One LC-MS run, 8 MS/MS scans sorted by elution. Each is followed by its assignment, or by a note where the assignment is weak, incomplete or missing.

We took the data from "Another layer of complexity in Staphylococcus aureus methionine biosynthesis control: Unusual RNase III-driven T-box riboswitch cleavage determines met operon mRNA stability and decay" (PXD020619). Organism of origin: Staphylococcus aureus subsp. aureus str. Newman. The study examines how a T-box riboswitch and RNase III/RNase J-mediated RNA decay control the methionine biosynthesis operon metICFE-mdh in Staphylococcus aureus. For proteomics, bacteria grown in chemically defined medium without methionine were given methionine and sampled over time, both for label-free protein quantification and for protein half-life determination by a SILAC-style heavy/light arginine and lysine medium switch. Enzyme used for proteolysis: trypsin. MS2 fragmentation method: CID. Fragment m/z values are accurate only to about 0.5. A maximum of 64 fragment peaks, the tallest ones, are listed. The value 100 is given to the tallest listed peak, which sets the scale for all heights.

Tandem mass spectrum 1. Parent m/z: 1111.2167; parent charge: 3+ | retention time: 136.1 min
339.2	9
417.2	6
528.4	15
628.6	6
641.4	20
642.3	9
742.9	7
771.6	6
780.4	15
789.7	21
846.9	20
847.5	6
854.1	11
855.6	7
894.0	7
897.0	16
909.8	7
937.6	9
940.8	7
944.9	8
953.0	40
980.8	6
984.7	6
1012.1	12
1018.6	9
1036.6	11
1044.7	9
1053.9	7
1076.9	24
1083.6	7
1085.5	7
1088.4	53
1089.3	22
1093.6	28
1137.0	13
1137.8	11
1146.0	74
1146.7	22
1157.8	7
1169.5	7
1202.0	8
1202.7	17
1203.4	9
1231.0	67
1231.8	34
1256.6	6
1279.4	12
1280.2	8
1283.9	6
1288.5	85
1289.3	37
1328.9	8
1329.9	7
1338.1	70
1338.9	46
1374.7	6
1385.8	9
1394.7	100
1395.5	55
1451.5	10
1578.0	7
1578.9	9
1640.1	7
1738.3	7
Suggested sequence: QGDMIIVDGLNGDVIVN[Deamidated]PTEDELIAYQDKR
Confidence: 0.30
Next best: QGDMIIVDGLNGDVIVNPTEDELIAYQ[Deamidated]DKR, probability 0.05; QGDMIIVDGLN[Deamidated]GDVIVNPTEDELIAYQDKR, probability 0.05
Positional isomers that this scan does not fully resolve.
Matched peaks for the first candidate:
339.2	9 "n/a"
417.2	6 "n/a"
528.4	15 "y4-H2O or b5-NH3"
628.6	6 "n/a"
641.4	20 "b6-NH3"
642.3	9 "b6-NH3 isotope"
742.9	7 "n/a"
771.6	6 "n/a"
780.4	15 "y6"
789.7	21 "y13++"
846.9	20 "y14++"
847.5	6 "n/a"
854.1	11 "n/a"
855.6	7 "n/a"
894.0	7 "n/a"
897.0	16 "n/a"
909.8	7 "n/a"
937.6	9 "n/a"
940.8	7 "n/a"
944.9	8 "n/a"
953.0	40 "y16++"
980.8	6 "n/a"
984.7	6 "n/a"
1012.1	12 "n/a"
1018.6	9 "n/a"
1036.6	11 "n/a"
1044.7	9 "n/a"
1053.9	7 "n/a"
1076.9	24 "n/a"
1083.6	7 "n/a"
1085.5	7 "n/a"
1088.4	53 "y19++"
1089.3	22 "n/a"
1093.6	28 "n/a"
1137.0	13 "y20-H2O++ or y20-NH3++"
1137.8	11 "n/a"
1146.0	74 "y20++"
1146.7	22 "n/a"
1157.8	7 "n/a"
1169.5	7 "n/a"
1202.0	8 "y21++"
1202.7	17 "n/a"
1203.4	9 "n/a"
1231.0	67 "y22++"
1231.8	34 "n/a"
1256.6	6 "n/a"
1279.4	12 "y23-H2O++"
1280.2	8 "n/a"
1283.9	6 "n/a"
1288.5	85 "y23++"
1289.3	37 "n/a"
1328.9	8 "n/a"
1329.9	7 "n/a"
1338.1	70 "y24++"
1338.9	46 "n/a"
1374.7	6 "n/a"
1385.8	9 "n/a"
1394.7	100 "y25++"
1395.5	55 "n/a"
1451.5	10 "n/a"
1578.0	7 "y13"
1578.9	9 "n/a"
1640.1	7 "n/a"
1738.3	7 "n/a"

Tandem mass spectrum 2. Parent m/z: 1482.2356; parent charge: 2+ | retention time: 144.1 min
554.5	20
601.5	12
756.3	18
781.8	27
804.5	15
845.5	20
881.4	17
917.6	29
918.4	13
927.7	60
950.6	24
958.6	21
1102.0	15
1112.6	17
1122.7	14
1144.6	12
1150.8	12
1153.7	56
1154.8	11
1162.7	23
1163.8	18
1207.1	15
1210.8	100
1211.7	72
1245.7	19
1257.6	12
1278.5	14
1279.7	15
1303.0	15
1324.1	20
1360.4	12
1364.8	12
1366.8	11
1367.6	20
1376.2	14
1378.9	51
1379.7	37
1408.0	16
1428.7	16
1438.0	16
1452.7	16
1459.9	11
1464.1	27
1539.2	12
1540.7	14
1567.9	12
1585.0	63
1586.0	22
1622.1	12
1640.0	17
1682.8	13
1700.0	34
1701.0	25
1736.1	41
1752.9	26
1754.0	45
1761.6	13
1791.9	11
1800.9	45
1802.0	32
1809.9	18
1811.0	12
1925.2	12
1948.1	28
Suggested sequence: VLKEMEDLGFTDFNLGPEPEFFLFK selected as M+1
Confidence: 0.99
Modifications: none
Chemical formula: C141H204N28O40S
Bond coverage: 13 of 24
Matched peaks:
554.5	20 "y4"
601.5	12 "b5"
756.3	18 "n/a"
781.8	27 "n/a"
804.5	15 "n/a"
845.5	20 "b7"
881.4	17 "n/a"
917.6	29 "n/a"
918.4	13 "n/a"
927.7	60 "y7"
950.6	24 "n/a"
958.6	21 "b8"
1102.0	15 "n/a"
1112.6	17 "n/a"
1122.7	14 "n/a"
1144.6	12 "b10-H2O"
1150.8	12 "n/a"
1153.7	56 "y9"
1154.8	11 "y9 isotope"
1162.7	23 "b10"
1163.8	18 "b10 isotope"
1207.1	15 "n/a"
1210.8	100 "y10"
1211.7	72 "y10 isotope"
1245.7	19 "b11-H2O"
1257.6	12 "n/a"
1278.5	14 "n/a"
1279.7	15 "n/a"
1303.0	15 "n/a"
1324.1	20 "n/a"
1360.4	12 "n/a"
1364.8	12 "n/a"
1366.8	11 "n/a"
1367.6	20 "n/a"
1376.2	14 "n/a"
1378.9	51 "b12"
1379.7	37 "b12 isotope"
1408.0	16 "n/a"
1428.7	16 "n/a"
1438.0	16 "y12"
1452.7	16 "n/a"
1459.9	11 "n/a"
1464.1	27 "n/a"
1539.2	12 "n/a"
1540.7	14 "n/a"
1567.9	12 "y13-NH3"
1585.0	63 "y13"
1586.0	22 "y13 isotope"
1622.1	12 "n/a"
1640.0	17 "b14"
1682.8	13 "n/a"
1700.0	34 "y14"
1701.0	25 "y14 isotope"
1736.1	41 "n/a"
1752.9	26 "b15"
1754.0	45 "n/a"
1761.6	13 "n/a"
1791.9	11 "b16-H2O"
1800.9	45 "y15"
1802.0	32 "y15 isotope"
1809.9	18 "b16"
1811.0	12 "b16 isotope"
1925.2	12 "n/a"
1948.1	28 "y16"

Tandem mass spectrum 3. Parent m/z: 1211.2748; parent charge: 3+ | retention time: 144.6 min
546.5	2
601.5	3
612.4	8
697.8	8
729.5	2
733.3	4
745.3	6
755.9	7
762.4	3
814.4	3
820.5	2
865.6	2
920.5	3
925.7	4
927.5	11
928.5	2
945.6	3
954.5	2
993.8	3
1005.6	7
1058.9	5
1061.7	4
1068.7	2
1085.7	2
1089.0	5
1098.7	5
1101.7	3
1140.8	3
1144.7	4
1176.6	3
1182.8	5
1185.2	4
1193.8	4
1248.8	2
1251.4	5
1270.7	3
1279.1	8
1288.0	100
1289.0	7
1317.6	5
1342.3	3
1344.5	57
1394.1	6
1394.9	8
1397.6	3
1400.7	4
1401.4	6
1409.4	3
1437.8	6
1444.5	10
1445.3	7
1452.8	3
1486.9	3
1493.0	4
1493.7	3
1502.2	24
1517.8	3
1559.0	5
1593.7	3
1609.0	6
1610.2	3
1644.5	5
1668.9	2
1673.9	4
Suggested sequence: [Carbamidomethyl]-ATDATIDSLLPLLDDGDILIDGGNTNYQDTIRR
Confidence: 0.35
Matched peaks:
546.5	2 "n/a"
601.5	3 "n/a"
612.4	8 "b6-H2O"
697.8	8 "y12++"
729.5	2 "n/a"
733.3	4 "n/a"
745.3	6 "n/a"
755.9	7 "n/a"
762.4	3 "n/a"
814.4	3 "n/a"
820.5	2 "n/a"
865.6	2 "n/a"
920.5	3 "n/a"
925.7	4 "n/a"
927.5	11 "b9-H2O"
928.5	2 "b9-H2O isotope"
945.6	3 "b9"
954.5	2 "n/a"
993.8	3 "n/a"
1005.6	7 "n/a"
1058.9	5 "n/a"
1061.7	4 "n/a"
1068.7	2 "y19++"
1085.7	2 "n/a"
1089.0	5 "n/a"
1098.7	5 "n/a"
1101.7	3 "n/a"
1140.8	3 "n/a"
1144.7	4 "n/a"
1176.6	3 "n/a"
1182.8	5 "y21++"
1185.2	4 "n/a"
1193.8	4 "n/a"
1248.8	2 "n/a"
1251.4	5 "n/a"
1270.7	3 "n/a"
1279.1	8 "n/a"
1288.0	100 "y23++"
1289.0	7 "n/a"
1317.6	5 "n/a"
1342.3	3 "n/a"
1344.5	57 "y24++"
1394.1	6 "n/a"
1394.9	8 "y12"
1397.6	3 "n/a"
1400.7	4 "n/a"
1401.4	6 "n/a"
1409.4	3 "n/a"
1437.8	6 "n/a"
1444.5	10 "y26++"
1445.3	7 "n/a"
1452.8	3 "n/a"
1486.9	3 "b28++"
1493.0	4 "n/a"
1493.7	3 "n/a"
1502.2	24 "y27++"
1517.8	3 "n/a"
1559.0	5 "n/a"
1593.7	3 "n/a"
1609.0	6 "y29++"
1610.2	3 "n/a"
1644.5	5 "y30++"
1668.9	2 "b16"
1673.9	4 "n/a"

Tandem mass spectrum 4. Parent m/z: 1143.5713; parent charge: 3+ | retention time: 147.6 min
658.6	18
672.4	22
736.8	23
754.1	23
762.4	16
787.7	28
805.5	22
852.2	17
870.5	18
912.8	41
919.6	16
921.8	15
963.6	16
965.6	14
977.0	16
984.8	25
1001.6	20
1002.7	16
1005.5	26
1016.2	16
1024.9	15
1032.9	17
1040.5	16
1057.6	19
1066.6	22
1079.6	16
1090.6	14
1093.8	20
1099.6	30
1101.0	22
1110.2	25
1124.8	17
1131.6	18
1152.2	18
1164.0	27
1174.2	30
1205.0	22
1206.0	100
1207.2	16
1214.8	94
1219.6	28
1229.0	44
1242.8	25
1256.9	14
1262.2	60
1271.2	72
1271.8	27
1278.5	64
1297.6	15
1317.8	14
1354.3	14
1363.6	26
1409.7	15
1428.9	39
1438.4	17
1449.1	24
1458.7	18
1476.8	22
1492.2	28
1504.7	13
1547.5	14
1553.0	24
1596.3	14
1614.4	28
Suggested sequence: ATDATIDSLLPLLDDGDILIDGGNTNYQDTIR[Label:13C(6)15N(4)]
Confidence: 0.90
Modifications: a heavy SILAC label on R32
Chemical formula: C140[13C]6H236N34[15N]4O56
Bond coverage: 7 of 31
Matched peaks:
658.6	18 "n/a"
672.4	22 "n/a"
736.8	23 "n/a"
754.1	23 "n/a"
762.4	16 "n/a"
787.7	28 "n/a"
805.5	22 "y6"
852.2	17 "n/a"
870.5	18 "b9-H2O"
912.8	41 "n/a"
919.6	16 "y7"
921.8	15 "n/a"
963.6	16 "n/a"
965.6	14 "n/a"
977.0	16 "b19++"
984.8	25 "n/a"
1001.6	20 "b10"
1002.7	16 "b10 isotope"
1005.5	26 "n/a"
1016.2	16 "n/a"
1024.9	15 "n/a"
1032.9	17 "n/a"
1040.5	16 "n/a"
1057.6	19 "n/a"
1066.6	22 "n/a"
1079.6	16 "n/a"
1090.6	14 "n/a"
1093.8	20 "n/a"
1099.6	30 "n/a"
1101.0	22 "n/a"
1110.2	25 "n/a"
1124.8	17 "n/a"
1131.6	18 "n/a"
1152.2	18 "n/a"
1164.0	27 "n/a"
1174.2	30 "n/a"
1205.0	22 "n/a"
1206.0	100 "n/a"
1207.2	16 "n/a"
1214.8	94 "y22++"
1219.6	28 "n/a"
1229.0	44 "n/a"
1242.8	25 "n/a"
1256.9	14 "n/a"
1262.2	60 "y23-H2O++"
1271.2	72 "y23++"
1271.8	27 "n/a"
1278.5	64 "n/a"
1297.6	15 "n/a"
1317.8	14 "n/a"
1354.3	14 "n/a"
1363.6	26 "y12"
1409.7	15 "n/a"
1428.9	39 "y26++"
1438.4	17 "n/a"
1449.1	24 "n/a"
1458.7	18 "y13-H2O or b28++"
1476.8	22 "y13"
1492.2	28 "n/a"
1504.7	13 "n/a"
1547.5	14 "n/a"
1553.0	24 "n/a"
1596.3	14 "n/a"
1614.4	28 "n/a"

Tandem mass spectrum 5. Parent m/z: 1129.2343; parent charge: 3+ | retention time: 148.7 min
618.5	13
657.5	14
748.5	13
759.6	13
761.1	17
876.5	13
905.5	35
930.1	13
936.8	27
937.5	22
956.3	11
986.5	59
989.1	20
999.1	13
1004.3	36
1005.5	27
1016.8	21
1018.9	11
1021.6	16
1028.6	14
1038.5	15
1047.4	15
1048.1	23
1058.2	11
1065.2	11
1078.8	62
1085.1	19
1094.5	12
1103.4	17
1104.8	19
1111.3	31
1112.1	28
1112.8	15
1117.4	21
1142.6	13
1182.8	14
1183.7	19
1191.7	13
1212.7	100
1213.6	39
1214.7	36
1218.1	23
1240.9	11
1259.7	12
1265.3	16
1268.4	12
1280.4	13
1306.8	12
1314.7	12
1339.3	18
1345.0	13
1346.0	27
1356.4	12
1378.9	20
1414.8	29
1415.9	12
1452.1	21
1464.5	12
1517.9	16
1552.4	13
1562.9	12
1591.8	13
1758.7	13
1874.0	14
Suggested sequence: FGSGWAWLVVNN[Deamidated]GQLEIVTTPNQDNPLTEGK
Confidence: 0.45
Next best: FGSGWAWLVVNNGQLEIVTTPNQDN[Deamidated]PLTEGK, probability 0.10; FGSGWAWLVVNN[Deamidated]GQLEIVTTPNQDNPITEGK, probability 0.10; FGSGWAWLVVNNGQLEIVTTPNQDNPLTEGK selected as M+1, probability 0.05
Matched peaks for the first candidate:
618.5	13 "n/a"
657.5	14 "y12++"
748.5	13 "n/a"
759.6	13 "n/a"
761.1	17 "n/a"
876.5	13 "n/a"
905.5	35 "b8"
930.1	13 "n/a"
936.8	27 "n/a"
937.5	22 "b17++"
956.3	11 "n/a"
986.5	59 "b18++"
989.1	20 "n/a"
999.1	13 "y18++"
1004.3	36 "b9"
1005.5	27 "b9 isotope"
1016.8	21 "n/a"
1018.9	11 "n/a"
1021.6	16 "n/a"
1028.6	14 "n/a"
1038.5	15 "n/a"
1047.4	15 "n/a"
1048.1	23 "n/a"
1058.2	11 "n/a"
1065.2	11 "n/a"
1078.8	62 "b20-H2O++"
1085.1	19 "y20++"
1094.5	12 "n/a"
1103.4	17 "n/a"
1104.8	19 "n/a"
1111.3	31 "n/a"
1112.1	28 "n/a"
1112.8	15 "n/a"
1117.4	21 "n/a"
1142.6	13 "n/a"
1182.8	14 "n/a"
1183.7	19 "n/a"
1191.7	13 "y22++"
1212.7	100 "y11"
1213.6	39 "y11 isotope"
1214.7	36 "n/a"
1218.1	23 "n/a"
1240.9	11 "n/a"
1259.7	12 "n/a"
1265.3	16 "n/a"
1268.4	12 "n/a"
1280.4	13 "n/a"
1306.8	12 "n/a"
1314.7	12 "b24++ or b12-H2O"
1339.3	18 "n/a"
1345.0	13 "n/a"
1346.0	27 "n/a"
1356.4	12 "n/a"
1378.9	20 "n/a"
1414.8	29 "y13"
1415.9	12 "y13 isotope"
1452.1	21 "n/a"
1464.5	12 "n/a"
1517.9	16 "b14"
1552.4	13 "n/a"
1562.9	12 "n/a"
1591.8	13 "n/a"
1758.7	13 "n/a"
1874.0	14 "n/a"

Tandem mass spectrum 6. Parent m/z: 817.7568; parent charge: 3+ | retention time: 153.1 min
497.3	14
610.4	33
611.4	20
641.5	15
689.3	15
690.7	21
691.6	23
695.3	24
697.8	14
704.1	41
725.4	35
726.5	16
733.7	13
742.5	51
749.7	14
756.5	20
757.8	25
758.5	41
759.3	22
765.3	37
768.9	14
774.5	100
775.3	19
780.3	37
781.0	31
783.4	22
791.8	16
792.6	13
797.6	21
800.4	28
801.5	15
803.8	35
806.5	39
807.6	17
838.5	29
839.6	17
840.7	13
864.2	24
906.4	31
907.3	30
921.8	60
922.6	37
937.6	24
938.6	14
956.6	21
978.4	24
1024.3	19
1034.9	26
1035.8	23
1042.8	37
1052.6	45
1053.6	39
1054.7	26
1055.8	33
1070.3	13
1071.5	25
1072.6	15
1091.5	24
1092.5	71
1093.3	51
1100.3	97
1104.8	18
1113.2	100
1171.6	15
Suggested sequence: [Delta:H(2)C(2)]-NIDGSKDISDVTKDVIDILDHL
Confidence: 0.70
Matched peaks:
497.3	14 "y4"
610.4	33 "y5"
611.4	20 "n/a"
641.5	15 "y11++ or b6"
689.3	15 "n/a"
690.7	21 "n/a"
691.6	23 "n/a"
695.3	24 "y19+++"
697.8	14 "n/a"
704.1	41 "n/a"
725.4	35 "y6"
726.5	16 "y6 isotope"
733.7	13 "n/a"
742.5	51 "n/a"
749.7	14 "n/a"
756.5	20 "b7"
757.8	25 "b14++"
758.5	41 "n/a"
759.3	22 "n/a"
765.3	37 "n/a"
768.9	14 "n/a"
774.5	100 "n/a"
775.3	19 "n/a"
780.3	37 "n/a"
781.0	31 "n/a"
783.4	22 "n/a"
791.8	16 "n/a"
792.6	13 "n/a"
797.6	21 "n/a"
800.4	28 "n/a"
801.5	15 "n/a"
803.8	35 "n/a"
806.5	39 "n/a"
807.6	17 "n/a"
838.5	29 "y7"
839.6	17 "y7 isotope"
840.7	13 "n/a"
864.2	24 "b16++"
906.4	31 "y16++"
907.3	30 "n/a"
921.8	60 "b17++"
922.6	37 "n/a"
937.6	24 "y8"
938.6	14 "y8 isotope"
956.6	21 "b9"
978.4	24 "n/a"
1024.3	19 "n/a"
1034.9	26 "b19++"
1035.8	23 "n/a"
1042.8	37 "n/a"
1052.6	45 "y9"
1053.6	39 "n/a"
1054.7	26 "n/a"
1055.8	33 "n/a"
1070.3	13 "n/a"
1071.5	25 "b10"
1072.6	15 "b10 isotope"
1091.5	24 "n/a"
1092.5	71 "b20++"
1093.3	51 "n/a"
1100.3	97 "n/a"
1104.8	18 "n/a"
1113.2	100 "n/a"
1171.6	15 "n/a"

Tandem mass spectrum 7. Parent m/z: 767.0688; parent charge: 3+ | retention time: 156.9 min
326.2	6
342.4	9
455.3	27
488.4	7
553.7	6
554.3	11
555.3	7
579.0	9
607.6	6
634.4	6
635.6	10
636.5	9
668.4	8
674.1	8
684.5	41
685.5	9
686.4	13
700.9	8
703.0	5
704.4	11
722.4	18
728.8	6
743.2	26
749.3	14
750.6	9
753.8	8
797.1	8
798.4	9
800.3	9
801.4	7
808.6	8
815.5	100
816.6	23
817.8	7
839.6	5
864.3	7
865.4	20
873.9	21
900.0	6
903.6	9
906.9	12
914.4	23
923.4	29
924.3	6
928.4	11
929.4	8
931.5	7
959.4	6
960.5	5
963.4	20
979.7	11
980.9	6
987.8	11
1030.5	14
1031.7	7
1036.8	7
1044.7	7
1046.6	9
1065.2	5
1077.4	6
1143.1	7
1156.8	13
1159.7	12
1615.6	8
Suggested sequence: [Delta:H(2)C(2)]-DALEVFEEAINNIMPVLEVK
Confidence: 0.80
Matched peaks:
326.2	6 "b3"
342.4	9 "n/a"
455.3	27 "b4"
488.4	7 "y4"
553.7	6 "n/a"
554.3	11 "b5"
555.3	7 "n/a"
579.0	9 "y10++"
607.6	6 "n/a"
634.4	6 "n/a"
635.6	10 "y11++"
636.5	9 "n/a"
668.4	8 "n/a"
674.1	8 "n/a"
684.5	41 "y6"
685.5	9 "y6 isotope"
686.4	13 "b12++"
700.9	8 "n/a"
703.0	5 "n/a"
704.4	11 "n/a"
722.4	18 "n/a"
728.8	6 "n/a"
743.2	26 "b13++"
749.3	14 "n/a"
750.6	9 "n/a"
753.8	8 "n/a"
797.1	8 "n/a"
798.4	9 "n/a"
800.3	9 "y14++"
801.4	7 "n/a"
808.6	8 "b14++"
815.5	100 "y7"
816.6	23 "y7 isotope"
817.8	7 "n/a"
839.6	5 "n/a"
864.3	7 "n/a"
865.4	20 "n/a"
873.9	21 "y15++"
900.0	6 "n/a"
903.6	9 "n/a"
906.9	12 "b16++"
914.4	23 "n/a"
923.4	29 "y16++"
924.3	6 "n/a"
928.4	11 "n/a"
929.4	8 "n/a"
931.5	7 "a8"
959.4	6 "b8"
960.5	5 "n/a"
963.4	20 "b17++"
979.7	11 "n/a"
980.9	6 "n/a"
987.8	11 "y17++"
1030.5	14 "b9"
1031.7	7 "b9 isotope"
1036.8	7 "n/a"
1044.7	7 "n/a"
1046.6	9 "n/a"
1065.2	5 "n/a"
1077.4	6 "b19++"
1143.1	7 "n/a"
1156.8	13 "y10"
1159.7	12 "n/a"
1615.6	8 "n/a"

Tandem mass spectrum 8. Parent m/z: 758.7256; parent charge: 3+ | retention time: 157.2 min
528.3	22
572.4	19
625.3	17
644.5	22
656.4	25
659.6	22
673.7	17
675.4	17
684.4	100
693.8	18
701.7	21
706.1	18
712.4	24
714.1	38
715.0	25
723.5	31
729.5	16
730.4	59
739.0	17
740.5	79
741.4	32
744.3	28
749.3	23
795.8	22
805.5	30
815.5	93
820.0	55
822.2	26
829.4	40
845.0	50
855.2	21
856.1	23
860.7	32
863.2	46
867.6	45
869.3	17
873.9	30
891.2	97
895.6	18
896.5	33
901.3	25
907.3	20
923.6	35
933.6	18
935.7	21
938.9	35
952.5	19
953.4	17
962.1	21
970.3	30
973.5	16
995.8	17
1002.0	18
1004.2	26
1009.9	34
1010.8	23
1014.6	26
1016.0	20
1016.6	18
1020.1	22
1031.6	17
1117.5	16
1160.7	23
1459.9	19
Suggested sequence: DALEVFEEAIN[Deamidated]NIMPVLEVK
Confidence: 0.55
Next best: DALEVFEEAINN[Deamidated]IMPVLEVK, probability 0.35
Positional isomers that this scan does not fully resolve.
Matched peaks for the first candidate:
528.3	22 "b5"
572.4	19 "n/a"
625.3	17 "n/a"
644.5	22 "n/a"
656.4	25 "n/a"
659.6	22 "n/a"
673.7	17 "b12++"
675.4	17 "b6"
684.4	100 "y6"
693.8	18 "n/a"
701.7	21 "n/a"
706.1	18 "n/a"
712.4	24 "n/a"
714.1	38 "n/a"
715.0	25 "n/a"
723.5	31 "n/a"
729.5	16 "n/a"
730.4	59 "b13++"
739.0	17 "n/a"
740.5	79 "n/a"
741.4	32 "n/a"
744.3	28 "n/a"
749.3	23 "n/a"
795.8	22 "b14++"
805.5	30 "n/a"
815.5	93 "y7"
820.0	55 "n/a"
822.2	26 "n/a"
829.4	40 "n/a"
845.0	50 "n/a"
855.2	21 "n/a"
856.1	23 "n/a"
860.7	32 "n/a"
863.2	46 "n/a"
867.6	45 "n/a"
869.3	17 "n/a"
873.9	30 "y15++"
891.2	97 "n/a"
895.6	18 "n/a"
896.5	33 "n/a"
901.3	25 "n/a"
907.3	20 "n/a"
923.6	35 "y16++"
933.6	18 "b8"
935.7	21 "n/a"
938.9	35 "n/a"
952.5	19 "n/a"
953.4	17 "n/a"
962.1	21 "n/a"
970.3	30 "n/a"
973.5	16 "n/a"
995.8	17 "n/a"
1002.0	18 "n/a"
1004.2	26 "n/a"
1009.9	34 "n/a"
1010.8	23 "n/a"
1014.6	26 "n/a"
1016.0	20 "n/a"
1016.6	18 "n/a"
1020.1	22 "n/a"
1031.6	17 "n/a"
1117.5	16 "b10"
1160.7	23 "n/a"
1459.9	19 "b13"